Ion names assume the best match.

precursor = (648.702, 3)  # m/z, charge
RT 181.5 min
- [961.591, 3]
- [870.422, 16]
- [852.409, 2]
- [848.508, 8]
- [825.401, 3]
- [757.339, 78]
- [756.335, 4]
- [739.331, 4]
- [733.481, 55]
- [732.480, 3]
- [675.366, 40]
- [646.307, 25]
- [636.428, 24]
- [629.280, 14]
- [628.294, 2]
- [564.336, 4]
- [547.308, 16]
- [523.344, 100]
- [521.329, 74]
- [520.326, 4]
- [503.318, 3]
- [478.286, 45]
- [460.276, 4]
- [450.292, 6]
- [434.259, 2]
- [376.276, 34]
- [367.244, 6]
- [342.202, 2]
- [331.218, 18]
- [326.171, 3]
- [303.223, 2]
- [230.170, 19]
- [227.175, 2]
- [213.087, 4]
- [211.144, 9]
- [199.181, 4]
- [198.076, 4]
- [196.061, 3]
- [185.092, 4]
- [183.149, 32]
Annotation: 376.276 (y1 +K[TMT6plex]); 523.344 (y2 +F); 636.428 (y3 +I); 733.481 (y4 +P); 367.244 (y4^2+); 848.508 (y5 +D); 961.591 (y6 +L); 331.218 (b1 +[TMT6plex]-T); 478.286 (b2 +F); 629.280 (b3 +C[Trioxidation]); 757.339 (b4 +Q); 870.422 (b5 +L); 460.276 (b2-H2O); 739.331 (b4-H2O); 852.409 (b5-H2O); 303.223 (a1); 450.292 (a2); 183.149 (internal-PI-CO); 185.092 (internal-DP-CO); 199.181 (internal-LI-CO); 211.144 (internal-PI); 213.087 (internal-DP); 227.175 (internal-LI); 326.171 (internal-LDP); 342.202 (internal-ILD); 230.170 (intact tag)
First choice: [TMT6plex]-TFC[Trioxidation]QLILDPIFK[TMT6plex] [very likely]
Modified residues: a TMT 6/10/11-plex tag on the N-terminus, trioxidation on C3 and a TMT 6/10/11-plex tag on K12 | Elemental formula: C85[13C]8H148N16[15N]2O24S | Monoisotopic mass: 1943.0844 Da | Intensity explained: 73% | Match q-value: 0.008 | Protein: Elongation factor 2 (EEF2, P13639) | Residues: 288-299 | Order taken from the database: none

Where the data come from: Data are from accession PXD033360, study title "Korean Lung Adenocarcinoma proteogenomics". Species of origin: Homo sapiens. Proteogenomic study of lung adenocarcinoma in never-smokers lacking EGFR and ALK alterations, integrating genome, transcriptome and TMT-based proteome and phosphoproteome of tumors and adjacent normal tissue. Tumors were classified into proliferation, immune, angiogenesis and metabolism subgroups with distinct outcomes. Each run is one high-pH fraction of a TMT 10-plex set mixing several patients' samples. Recorded for this sample: material: lung tissue; clinical group: never-smoker lung adenocarcinoma without EGFR or ALK alteration; extract: tryptic peptides, high-pH reversed-phase fraction, global proteome; fraction: 17. Cleavage enzyme: trypsin. Fragment spectra were generated by HCD and measured on Q Exactive.